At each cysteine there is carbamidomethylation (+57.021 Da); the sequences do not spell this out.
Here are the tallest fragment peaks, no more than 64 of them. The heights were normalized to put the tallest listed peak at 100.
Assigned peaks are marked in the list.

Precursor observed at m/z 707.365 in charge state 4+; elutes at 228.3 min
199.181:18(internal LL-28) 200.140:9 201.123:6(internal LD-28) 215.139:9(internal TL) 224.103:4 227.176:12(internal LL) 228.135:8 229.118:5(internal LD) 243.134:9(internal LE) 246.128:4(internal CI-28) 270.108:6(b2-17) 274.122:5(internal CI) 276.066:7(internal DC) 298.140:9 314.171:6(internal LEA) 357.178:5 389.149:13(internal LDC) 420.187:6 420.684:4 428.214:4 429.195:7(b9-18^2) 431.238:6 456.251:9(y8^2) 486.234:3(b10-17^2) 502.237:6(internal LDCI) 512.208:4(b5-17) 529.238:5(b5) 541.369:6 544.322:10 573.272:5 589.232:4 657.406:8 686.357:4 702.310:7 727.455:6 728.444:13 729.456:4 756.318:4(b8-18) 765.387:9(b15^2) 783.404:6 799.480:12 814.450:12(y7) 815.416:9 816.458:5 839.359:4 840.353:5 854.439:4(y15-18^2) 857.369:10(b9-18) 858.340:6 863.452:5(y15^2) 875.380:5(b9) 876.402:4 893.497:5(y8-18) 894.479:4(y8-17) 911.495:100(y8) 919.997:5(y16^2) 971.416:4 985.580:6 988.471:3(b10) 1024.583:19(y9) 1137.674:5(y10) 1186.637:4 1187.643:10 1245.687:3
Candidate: [+43.0058]-KDGNASGTTLLEALDCILPPTRPTDK
Estimated confidence: good, 90%
Other possibilities: none close
Calculated mass: 2825.4229 Da | Matched intensity: 62% | Cleavages seen: 9 of 25 | Order not shown by the fragments: K1-A5, S6-T9, E12-D15, P20-K26

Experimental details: The sample was prepared from Homo sapiens. Digestion: trypsin. Ion dissociation was performed by HCD.